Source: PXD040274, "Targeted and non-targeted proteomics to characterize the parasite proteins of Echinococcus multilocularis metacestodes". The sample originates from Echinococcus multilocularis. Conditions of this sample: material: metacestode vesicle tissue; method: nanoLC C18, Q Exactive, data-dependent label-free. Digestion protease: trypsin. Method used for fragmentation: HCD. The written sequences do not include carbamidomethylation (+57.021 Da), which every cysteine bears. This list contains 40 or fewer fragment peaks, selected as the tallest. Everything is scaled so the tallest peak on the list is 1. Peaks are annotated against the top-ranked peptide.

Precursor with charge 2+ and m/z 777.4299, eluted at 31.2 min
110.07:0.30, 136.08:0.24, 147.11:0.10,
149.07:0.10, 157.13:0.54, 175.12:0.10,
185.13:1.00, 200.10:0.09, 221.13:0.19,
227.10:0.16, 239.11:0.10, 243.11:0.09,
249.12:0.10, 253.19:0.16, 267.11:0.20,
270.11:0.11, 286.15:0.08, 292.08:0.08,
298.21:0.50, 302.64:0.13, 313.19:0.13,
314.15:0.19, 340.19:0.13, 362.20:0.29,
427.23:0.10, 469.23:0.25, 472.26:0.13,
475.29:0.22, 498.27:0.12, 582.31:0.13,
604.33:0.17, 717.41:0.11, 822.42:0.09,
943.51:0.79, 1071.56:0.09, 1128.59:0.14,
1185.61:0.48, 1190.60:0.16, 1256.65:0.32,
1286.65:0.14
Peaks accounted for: [(147.11, "y(1) +K"), (362.20, "y(3) +SQ"), (475.29, "y(4) +I"), (604.33, "y(5) +E"), (717.41, "y(6) +I"), (943.51, "y(8) +PE"), (472.26, "y(8)^2"), (1071.56, "y(10) +GA"), (1128.59, "y(11) +G"), (1185.61, "y(12) +G"), (1256.65, "y(13) +A"), (185.13, "b(2) +AL"), (298.21, "b(3) +I"), (157.13, "a(2)"), (227.10, "internal-PE"), (243.11, "internal-AGGG"), (340.19, "internal-PEI"), (469.23, "internal-PEIE"), (582.31, "internal-PEIEI")]
Peptide call: ALIAGGGAPEIEISQK
Posterior probability: 0.99
Modified residues: none | Molecular formula: C68H116N18O23 | Precursor error: -0.5 ppm | Bonds covered: 11 of 15 | Protein: T-complex protein 1 subunit delta (EmuJ_000909400, A0A068YGI4) | Position in protein: 408-423 | Precursor neutral mass: 1552.845 Da